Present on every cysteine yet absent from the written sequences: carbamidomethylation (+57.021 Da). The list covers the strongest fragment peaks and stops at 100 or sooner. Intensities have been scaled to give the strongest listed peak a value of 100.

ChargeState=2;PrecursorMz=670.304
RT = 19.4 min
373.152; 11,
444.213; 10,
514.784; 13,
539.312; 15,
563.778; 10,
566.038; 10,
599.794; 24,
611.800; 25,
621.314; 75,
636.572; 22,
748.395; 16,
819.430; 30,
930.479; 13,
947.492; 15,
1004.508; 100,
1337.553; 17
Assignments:
748.395 y7
819.430 y8
947.492 y9
1004.508 y10
930.479 y9-NH3
621.314 precursor-H3PO4 2+
Best hit: S(ph)PAGQASSSLAQR
Conf.: 0.90
Modified residues: phosphorylation on S1
Molecular formula: C50H87N18O23P
Theoretical neutral mass: 1338.5929 Da
Explained intensity: 61%
Backbone bonds with an ion: 4 of 12
Organism: Homo sapiens
Observed mass: 1338.593 Da

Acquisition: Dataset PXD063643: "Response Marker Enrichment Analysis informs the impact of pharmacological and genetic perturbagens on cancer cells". Sample organism: Homo sapiens. Cells lysed in urea buffer, digested with trypsin beads, desalted on C18 plus carbon tips, phosphopeptides enriched with TiO2; label-free LC-MS/MS on a Q Exactive. Experimental condition: strain: MV4-11; material: acute myeloid leukaemia cell line cells; health: acute myeloid leukaemia; extract: phosphopeptide enrichment (TiO2). Digestion: trypsin. Spectra were acquired on Q Exactive.